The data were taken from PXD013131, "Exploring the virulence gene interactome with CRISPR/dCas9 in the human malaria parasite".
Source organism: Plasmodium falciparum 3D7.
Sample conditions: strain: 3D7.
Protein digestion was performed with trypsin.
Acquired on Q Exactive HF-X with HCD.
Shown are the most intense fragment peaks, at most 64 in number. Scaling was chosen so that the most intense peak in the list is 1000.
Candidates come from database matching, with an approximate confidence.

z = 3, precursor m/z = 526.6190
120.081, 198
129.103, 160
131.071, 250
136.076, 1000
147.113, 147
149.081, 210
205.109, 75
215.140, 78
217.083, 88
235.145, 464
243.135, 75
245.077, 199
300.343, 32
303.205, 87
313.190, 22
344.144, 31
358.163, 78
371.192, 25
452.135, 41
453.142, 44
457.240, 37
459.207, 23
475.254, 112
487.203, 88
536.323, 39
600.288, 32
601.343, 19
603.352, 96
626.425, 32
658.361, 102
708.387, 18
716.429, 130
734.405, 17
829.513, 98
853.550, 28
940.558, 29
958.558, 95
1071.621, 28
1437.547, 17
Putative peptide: YVDELEILKGDGVK 0.99
PTMs: none | Formula: C71H116N16O24 | Calculated monoisotopic mass: 1576.8348 Da | Precursor mass error: +0.2 ppm | Protein match: Rhoptry neck protein 5 (PF3D7_0817700, C0H4V4) | Position in protein: 968-981 | Precursor neutral mass: 1576.835 Da | Residues whose order the peaks leave open: Y1-V2, D3-E4, G10-D11, G12-V13
Fragment matches:
mz,ion
129.103,y1-H2O
136.076,imm(Y)
147.113,y1
215.140,internal-EL-CO
217.083,internal-DE-CO
235.145,a2
243.135,internal-EL
245.077,internal-DE
303.205,y3
344.144,internal-VDE
358.163,internal-DEL
457.240,y5-H2O
475.254,y5
487.203,internal-DELE
536.323,y10²⁺
603.352,y6
658.361,y12²⁺
716.429,y7
829.513,y8
940.558,y9-H2O
958.558,y9
1071.621,y10